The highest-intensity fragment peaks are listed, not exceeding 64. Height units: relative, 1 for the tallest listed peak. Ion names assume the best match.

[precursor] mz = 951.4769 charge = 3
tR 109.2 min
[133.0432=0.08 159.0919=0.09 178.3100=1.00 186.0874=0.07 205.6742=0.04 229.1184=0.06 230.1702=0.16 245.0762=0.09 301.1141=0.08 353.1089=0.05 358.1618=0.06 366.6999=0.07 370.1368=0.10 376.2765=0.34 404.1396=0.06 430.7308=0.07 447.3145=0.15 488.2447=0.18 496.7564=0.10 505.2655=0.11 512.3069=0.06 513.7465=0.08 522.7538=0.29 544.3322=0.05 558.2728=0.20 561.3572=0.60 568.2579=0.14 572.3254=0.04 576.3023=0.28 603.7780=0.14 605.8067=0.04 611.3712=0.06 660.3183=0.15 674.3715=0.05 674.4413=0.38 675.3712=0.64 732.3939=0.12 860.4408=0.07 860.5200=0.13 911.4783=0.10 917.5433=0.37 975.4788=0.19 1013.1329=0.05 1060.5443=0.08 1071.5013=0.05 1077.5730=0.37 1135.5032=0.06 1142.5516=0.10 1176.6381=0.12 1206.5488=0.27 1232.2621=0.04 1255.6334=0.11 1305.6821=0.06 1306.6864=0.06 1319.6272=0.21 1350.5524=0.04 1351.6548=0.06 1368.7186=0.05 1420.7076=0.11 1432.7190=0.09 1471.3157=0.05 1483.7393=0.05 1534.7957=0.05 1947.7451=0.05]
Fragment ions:
imm(C(cam)): 133.0432
imm(W): 159.0919
internal GQ: 186.0874
internal LD: 229.1184
whole tag: 230.1702
internal DE: 245.0762
internal GQD: 301.1141
internal LDE: 358.1618
y1+: 376.2765
internal C(+57.02)GW: 404.1396
y2+: 447.3145
b3+: 505.2655
b4-CH4SO+: 512.3069
y3-NH3+: 544.3322
y3+: 561.3572
b4+: 576.3023
b5-CH4SO+: 611.3712
y4+: 674.4413
b5+: 675.3712
b6+: 732.3939
y5+: 860.5200
b8-CH4SO+: 911.4783
y6+: 917.5433
b8+: 975.4788
y7-NH3+: 1060.5443
y7+: 1077.5730
b9+: 1135.5032
b10-CH4SO+: 1142.5516
y8+: 1176.6381
b10+: 1206.5488
b11-CH4SO+: 1255.6334
y9+: 1305.6821
y9+ iso1: 1306.6864
b11+: 1319.6272
b12-CH4SO+: 1368.7186
y10+: 1420.7076
b12+: 1432.7190
b13-CH4SO+: 1483.7393
Leading candidate: (+229.16)-M(+15.99)GAAVGQDC(+57.02)ALLDEVC(+57.02)GWINAK(+229.16)
Probability correct: 0.99
Also possible: none
Formula: C116[13C]8H200N30[15N]2O38S3
Precursor error: +0.6 ppm
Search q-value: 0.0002
Residues the ladder does not order: M1-A3, Q7-D8

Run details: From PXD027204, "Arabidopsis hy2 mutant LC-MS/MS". Species: Arabidopsis thaliana. The study asks how the phytochromobilin synthase gene HY2 takes part in the salt stress response of Arabidopsis. Seedlings of wild type (Col-4) and the hy2 mutant were treated with 200 mM NaCl or water (mock) for 5 h. Proteins were compared by TMT6-labelled quantitative proteomics with peptide pre-fractionation. Sample conditions: strain: Col-4; material: seedlings; genotype: wild type; medium: half-strength Murashige and Skoog, 1% sucrose, agar; fraction: 5. Digestion protease: trypsin. Instrument and fragmentation method: Orbitrap Fusion Lumos, HCD.